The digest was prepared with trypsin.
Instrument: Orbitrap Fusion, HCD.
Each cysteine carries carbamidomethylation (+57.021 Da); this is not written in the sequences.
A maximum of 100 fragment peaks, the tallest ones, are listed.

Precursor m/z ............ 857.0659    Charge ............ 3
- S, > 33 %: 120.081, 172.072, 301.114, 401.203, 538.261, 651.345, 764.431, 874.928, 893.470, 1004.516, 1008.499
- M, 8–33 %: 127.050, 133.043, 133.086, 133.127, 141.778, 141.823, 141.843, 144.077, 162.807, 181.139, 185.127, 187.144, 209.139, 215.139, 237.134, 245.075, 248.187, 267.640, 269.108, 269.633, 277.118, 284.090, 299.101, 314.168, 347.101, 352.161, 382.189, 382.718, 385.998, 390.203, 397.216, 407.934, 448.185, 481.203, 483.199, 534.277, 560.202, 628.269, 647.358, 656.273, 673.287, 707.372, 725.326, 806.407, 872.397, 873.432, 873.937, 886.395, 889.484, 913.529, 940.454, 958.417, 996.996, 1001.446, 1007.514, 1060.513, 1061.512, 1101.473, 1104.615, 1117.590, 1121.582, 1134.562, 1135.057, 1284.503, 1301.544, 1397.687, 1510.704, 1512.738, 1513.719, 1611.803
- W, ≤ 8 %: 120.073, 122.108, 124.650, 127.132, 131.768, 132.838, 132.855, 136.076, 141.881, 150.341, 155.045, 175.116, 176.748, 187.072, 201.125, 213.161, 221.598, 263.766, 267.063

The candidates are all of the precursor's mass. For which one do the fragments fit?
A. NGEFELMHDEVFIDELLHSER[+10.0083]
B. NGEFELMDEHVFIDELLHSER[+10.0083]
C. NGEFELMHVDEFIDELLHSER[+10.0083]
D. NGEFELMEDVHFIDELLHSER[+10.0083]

Candidate C.

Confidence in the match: 99%
Marked peaks:
1008.499: y8
538.261: y4
301.114: b3
120.081: immonium F
651.345: y5
874.928: y14^2+
893.470: y7
172.072: b2
764.431: y6
401.203: y3
1121.582: y9
1135.057: y18^2+
1512.738: y12
277.118: int. EF
940.454: y15^2+
185.127: y1
1301.544: b11
560.202: b5-NH3
1061.512: y17^2+
144.077: a2
269.108: int. MH
284.090: b3-NH3
237.134: int. HV
1611.803: y13
1397.687: y11
996.996: y16^2+
806.407: y13^2+
448.185: b4
390.203: int. FEL
269.633: y4^2+
209.139: int. HV-CO
1284.503: b11-NH3
352.161: int. HVD
481.203: int. HVDE
958.417: b8
673.287: b6-NH3
382.718: y6^2+
245.075: int. DE
483.199: int. MHVD
314.168: y2
382.189: int. LMH
155.045: b2-NH3
187.072: int. GE